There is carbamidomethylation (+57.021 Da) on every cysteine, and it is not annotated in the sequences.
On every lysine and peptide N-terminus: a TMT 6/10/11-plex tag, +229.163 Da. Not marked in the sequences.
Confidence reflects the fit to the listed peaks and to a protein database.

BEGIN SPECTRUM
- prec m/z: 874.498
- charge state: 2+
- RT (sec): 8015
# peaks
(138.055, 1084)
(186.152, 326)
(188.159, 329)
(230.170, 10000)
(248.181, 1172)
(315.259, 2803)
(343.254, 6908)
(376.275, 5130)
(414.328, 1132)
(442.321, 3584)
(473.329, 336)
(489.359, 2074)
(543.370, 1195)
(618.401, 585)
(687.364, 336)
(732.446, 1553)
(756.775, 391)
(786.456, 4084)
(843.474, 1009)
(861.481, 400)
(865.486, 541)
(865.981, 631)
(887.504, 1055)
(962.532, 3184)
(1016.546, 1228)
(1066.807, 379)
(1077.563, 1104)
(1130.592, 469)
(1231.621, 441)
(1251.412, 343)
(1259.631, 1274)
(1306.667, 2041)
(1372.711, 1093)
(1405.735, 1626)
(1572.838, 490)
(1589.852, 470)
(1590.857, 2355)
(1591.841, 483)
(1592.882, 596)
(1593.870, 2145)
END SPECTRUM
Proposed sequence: LVTQDTENELK (very high)
PTMs: only the fixed ones
Calculated monoisotopic mass: 1746.9769 Da
Precursor neutral mass: 1746.981 Da
Fragment matches: 230.17: tag ion | 315.26: a1 | 343.25: b1 | 376.28: y1 | 414.33: a2 | 442.32: b2 | 489.36: y2 | 543.37: b3 | 618.40: y3 | 732.45: y4 | 786.46: b5 | 843.47: y5-H2O | 861.48: y5 | 865.49: precursor-H2O^2+ | 865.98: precursor-NH3^2+ | 887.50: b6 | 962.53: y6 | 1016.55: b7 | 1077.56: y7 | 1130.59: b8 | 1259.63: b9 | 1306.67: y9 | 1372.71: b10 | 1405.74: y10

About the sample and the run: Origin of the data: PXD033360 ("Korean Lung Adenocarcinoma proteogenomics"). Sampled organism(s): Homo sapiens. The sample: material: lung tissue; clinical group: never-smoker lung adenocarcinoma without EGFR or ALK alteration; extract: tryptic peptides, high-pH reversed-phase fraction, global proteome; fraction: 11. The digesting enzyme was trypsin. Acquisition: HCD on Q Exactive.